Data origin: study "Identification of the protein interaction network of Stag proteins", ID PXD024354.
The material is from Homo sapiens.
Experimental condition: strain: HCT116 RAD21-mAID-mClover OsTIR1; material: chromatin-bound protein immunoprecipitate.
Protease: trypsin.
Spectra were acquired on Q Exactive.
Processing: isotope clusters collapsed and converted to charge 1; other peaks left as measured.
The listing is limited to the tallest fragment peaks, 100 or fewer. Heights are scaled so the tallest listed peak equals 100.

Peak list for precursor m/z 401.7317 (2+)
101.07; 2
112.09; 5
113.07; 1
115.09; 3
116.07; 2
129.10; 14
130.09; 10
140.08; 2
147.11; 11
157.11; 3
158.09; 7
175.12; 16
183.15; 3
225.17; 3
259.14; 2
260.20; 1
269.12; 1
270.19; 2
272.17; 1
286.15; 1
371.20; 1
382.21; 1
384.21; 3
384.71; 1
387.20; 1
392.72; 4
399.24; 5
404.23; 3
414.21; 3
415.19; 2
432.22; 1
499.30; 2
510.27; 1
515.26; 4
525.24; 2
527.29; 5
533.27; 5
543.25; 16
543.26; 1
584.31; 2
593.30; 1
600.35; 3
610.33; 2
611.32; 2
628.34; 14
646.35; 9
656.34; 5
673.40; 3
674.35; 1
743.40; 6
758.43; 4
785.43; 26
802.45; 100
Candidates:
1. RIEGATR 99%
Formula: C32H59N13O11
Share of listed intensity explained: 60%
Bond coverage: 5 of 6
Marked peaks:
| m/z | ion |
|---|---|
| 175.12 | y1 |
| 404.23 | y4 |
| 533.27 | y5 |
| 646.35 | y6 |
| 270.19 | b2 |
| 399.24 | b3 |
| 527.29 | b5 |
| 628.34 | b6 |
| 157.11 | y1-H2O |
| 158.09 | y1-NH3 |
| 259.14 | y2-NH3 |
| 387.20 | y4-NH3 |
| 515.26 | y5-H2O |
| 382.21 | b3-NH3 |
| 510.27 | b5-NH3 |
| 610.33 | b6-H2O |
| 611.32 | b6-NH3 |
| 499.30 | a5 |
| 600.35 | a6 |
| 392.72 | precursor-H2O++ |
| 802.45 | precursor |
| 112.09 | immonium R-NH3 |